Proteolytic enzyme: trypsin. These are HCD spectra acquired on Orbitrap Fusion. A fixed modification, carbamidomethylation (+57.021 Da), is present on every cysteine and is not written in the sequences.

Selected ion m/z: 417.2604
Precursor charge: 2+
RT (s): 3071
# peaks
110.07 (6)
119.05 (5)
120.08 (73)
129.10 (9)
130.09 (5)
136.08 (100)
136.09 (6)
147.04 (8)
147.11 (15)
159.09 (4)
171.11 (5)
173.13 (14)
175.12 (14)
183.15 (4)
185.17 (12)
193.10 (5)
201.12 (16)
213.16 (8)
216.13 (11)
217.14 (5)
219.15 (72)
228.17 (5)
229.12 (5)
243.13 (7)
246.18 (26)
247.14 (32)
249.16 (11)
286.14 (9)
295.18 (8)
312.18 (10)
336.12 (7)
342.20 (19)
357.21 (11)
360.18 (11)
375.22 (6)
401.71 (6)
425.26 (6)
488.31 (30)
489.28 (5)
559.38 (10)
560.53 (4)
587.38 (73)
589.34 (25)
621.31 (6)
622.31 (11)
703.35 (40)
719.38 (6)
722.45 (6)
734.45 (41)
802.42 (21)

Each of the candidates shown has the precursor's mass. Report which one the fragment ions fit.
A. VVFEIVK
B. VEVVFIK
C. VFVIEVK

Chosen: C (VFVIEVK).

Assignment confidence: firm
Peaks accounted for:
imm(F) 120.08
y1-H2O+ 129.10
y1-NH3+ 130.09
y1+ 147.11
internal VI-CO 185.17
internal EV-CO 201.12
internal VI 213.16
a2+ 219.15
y2-H2O+ 228.17
internal EV 229.12
internal IE 243.13
y2+ 246.18
b2+ 247.14
internal VIE 342.20
y3-H2O+ 357.21
y3+ 375.22
y4+ 488.31
y5+ 587.38
y6+ 734.45